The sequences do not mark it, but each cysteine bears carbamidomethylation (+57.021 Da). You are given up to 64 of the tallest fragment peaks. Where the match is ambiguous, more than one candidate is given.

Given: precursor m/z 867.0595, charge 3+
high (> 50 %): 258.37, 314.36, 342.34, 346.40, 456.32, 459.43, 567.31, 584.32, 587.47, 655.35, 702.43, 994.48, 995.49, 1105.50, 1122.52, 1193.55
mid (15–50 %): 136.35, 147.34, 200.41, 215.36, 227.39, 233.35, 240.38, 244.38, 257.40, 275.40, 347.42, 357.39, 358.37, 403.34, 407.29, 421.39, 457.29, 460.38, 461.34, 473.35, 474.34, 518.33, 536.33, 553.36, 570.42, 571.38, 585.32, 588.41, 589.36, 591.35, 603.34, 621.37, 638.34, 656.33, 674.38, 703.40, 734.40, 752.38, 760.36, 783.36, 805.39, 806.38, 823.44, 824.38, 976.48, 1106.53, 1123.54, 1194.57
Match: MTVEQYAPEDNQAQEYDQLAQK [firm]
PTMs: none
Calculated monoisotopic mass: 2598.1544 Da
Precursor mass error: +0.9 ppm
Share of listed intensity explained: 44%
Bond coverage: 14 of 21
Species: Trichodesmium erythraeum
Neutral mass: 2598.157 Da
Explained peaks:
Imm-Y	136.35
y1	147.34
b2	233.35
y2	275.40
y3	346.40
y4	459.43
y4 M+1	460.38
b4	461.34
y5	587.47
y5 M+1	588.41
b5	589.36
y6	702.43
y6 M+1	703.40
b6-H2O	734.40
b6	752.38
b7-H2O	805.39
b7	823.44
b7 M+1	824.38
y8-H2O	976.48
y8	994.48
y8 M+1	995.49
y9	1122.52
y9 M+1	1123.54
y10	1193.55
y10 M+1	1194.57

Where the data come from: The sample originates from Trichodesmium erythraeum IMS101. Conditions of this sample: strain: IMS101. Digestion was done with trypsin. For these measurements the instrument was Orbitrap Fusion. Fragment m/z values are accurate only to about 0.5.